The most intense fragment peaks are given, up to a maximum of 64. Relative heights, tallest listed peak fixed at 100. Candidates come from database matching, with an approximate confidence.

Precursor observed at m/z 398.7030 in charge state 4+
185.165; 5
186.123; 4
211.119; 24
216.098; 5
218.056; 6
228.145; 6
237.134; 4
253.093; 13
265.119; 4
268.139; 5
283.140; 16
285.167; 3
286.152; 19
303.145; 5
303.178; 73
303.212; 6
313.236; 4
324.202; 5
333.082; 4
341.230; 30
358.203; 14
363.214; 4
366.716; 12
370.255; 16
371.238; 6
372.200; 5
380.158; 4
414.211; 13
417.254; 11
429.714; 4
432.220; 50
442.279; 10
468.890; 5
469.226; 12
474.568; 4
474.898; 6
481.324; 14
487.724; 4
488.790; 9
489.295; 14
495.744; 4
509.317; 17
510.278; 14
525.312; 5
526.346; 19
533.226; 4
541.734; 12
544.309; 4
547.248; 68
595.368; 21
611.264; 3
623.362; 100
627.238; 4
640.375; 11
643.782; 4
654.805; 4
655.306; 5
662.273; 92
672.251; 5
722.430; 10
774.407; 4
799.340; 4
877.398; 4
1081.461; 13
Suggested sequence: AVLARPANHDDEQR
Posterior probability: 99%
Mods: none
Formula: C65H106N24O23
Theoretical neutral mass: 1590.7863 Da
Precursor mass error: -2.1 ppm
Source protein: EF-hand domain-containing protein (LMXM_08_1120, E9AMI2)
Protein positions: 484-497
Neutral mass: 1590.783 Da
Residues whose order the peaks leave open: A1-V2, A4-R5, P6-N8, Q13-R14
Interpreted peaks:
185.165; 5 (unassigned)
186.123; 4 (unassigned)
211.119; 24 (unassigned)
216.098; 5 (unassigned)
218.056; 6 (unassigned)
228.145; 6 (unassigned)
237.134; 4 (unassigned)
253.093; 13 (unassigned)
265.119; 4 (y4-H2O++)
268.139; 5 (unassigned)
283.140; 16 (internal-PAN)
285.167; 3 (y2-H2O)
286.152; 19 (y2-NH3)
303.145; 5 (unassigned)
303.178; 73 (y2)
303.212; 6 (unassigned)
313.236; 4 (unassigned)
324.202; 5 (unassigned)
333.082; 4 (unassigned)
341.230; 30 (internal-LAR)
358.203; 14 (unassigned)
363.214; 4 (unassigned)
366.716; 12 (unassigned)
370.255; 16 (unassigned)
371.238; 6 (unassigned)
372.200; 5 (unassigned)
380.158; 4 (unassigned)
414.211; 13 (y3-H2O)
417.254; 11 (unassigned)
429.714; 4 (unassigned)
432.220; 50 (y3)
442.279; 10 (unassigned)
468.890; 5 (unassigned)
469.226; 12 (unassigned)
474.568; 4 (y12+++)
474.898; 6 (y12+++ M+1)
481.324; 14 (unassigned)
487.724; 4 (unassigned)
488.790; 9 (unassigned)
489.295; 14 (unassigned)
495.744; 4 (unassigned)
509.317; 17 (unassigned)
510.278; 14 (unassigned)
525.312; 5 (unassigned)
526.346; 19 (unassigned)
533.226; 4 (unassigned)
541.734; 12 (unassigned)
544.309; 4 (unassigned)
547.248; 68 (y4)
595.368; 21 (unassigned)
611.264; 3 (unassigned)
623.362; 100 (unassigned)
627.238; 4 (unassigned)
640.375; 11 (unassigned)
643.782; 4 (unassigned)
654.805; 4 (y11++)
655.306; 5 (y11++ M+1)
662.273; 92 (y5)
672.251; 5 (unassigned)
722.430; 10 (unassigned)
774.407; 4 (unassigned)
799.340; 4 (y6)
877.398; 4 (unassigned)
1081.461; 13 (y9)

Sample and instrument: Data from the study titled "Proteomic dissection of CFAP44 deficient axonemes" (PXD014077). Organism: Leishmania mexicana MHOM/GT/2001/U1103. Promastigotes extracted with 1% octylglucoside, then 1M NaCl; flagellar skeletons purified by sucrose gradient centrifugation; FASP tryptic digestion; LC-MS/MS on Q Exactive; label-free quantitation (SINQ). Sample conditions: strain: MHOM/GT/2001/U1103 Cas9 T7; material: flagellar skeletons (axonemes) of promastigotes; genotype: parental (Cas9 T7); extract: detergent- and salt-insoluble flagellar skeleton fraction. The protease used was trypsin. Instrument: Q Exactive, HCD.